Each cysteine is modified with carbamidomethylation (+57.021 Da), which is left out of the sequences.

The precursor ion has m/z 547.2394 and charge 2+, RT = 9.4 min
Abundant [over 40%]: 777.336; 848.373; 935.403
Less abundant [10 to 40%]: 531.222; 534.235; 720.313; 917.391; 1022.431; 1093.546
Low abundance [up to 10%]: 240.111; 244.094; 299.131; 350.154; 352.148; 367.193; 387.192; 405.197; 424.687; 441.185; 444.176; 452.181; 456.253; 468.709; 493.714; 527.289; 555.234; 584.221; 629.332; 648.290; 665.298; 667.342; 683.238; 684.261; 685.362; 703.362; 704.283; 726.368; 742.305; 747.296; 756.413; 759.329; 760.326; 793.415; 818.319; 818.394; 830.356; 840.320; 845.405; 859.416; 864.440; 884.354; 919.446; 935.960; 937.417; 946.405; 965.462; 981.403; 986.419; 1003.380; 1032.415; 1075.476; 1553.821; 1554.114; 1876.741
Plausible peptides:
  ASSAGWEEEK - almost certain, 99%
Molecular formula: C46H68N12O19; Intensity explained: 66%; Cleavages seen: 8 of 9; Taxon: Periconia digitata
Marked peaks:
m/z 299.13: b4-H2O
m/z 352.15: y5-NH3²⁺
m/z 405.20: y3
m/z 424.69: y7²⁺
m/z 534.24: y4
m/z 720.31: y5
m/z 759.33: y6-H2O
m/z 777.34: y6
m/z 818.32: b8
m/z 830.36: y7-H2O
m/z 848.37: y7
m/z 917.39: y8-H2O
m/z 935.40: y8
m/z 1022.43: y9

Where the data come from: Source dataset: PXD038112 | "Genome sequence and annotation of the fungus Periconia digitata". In terms of species, the sample is from Periconia digitata. Sample conditions: strain: Y3 (CNCM I-4278); material: mycelium. Protein digestion was performed with trypsin. The data come from timsTOF Pro.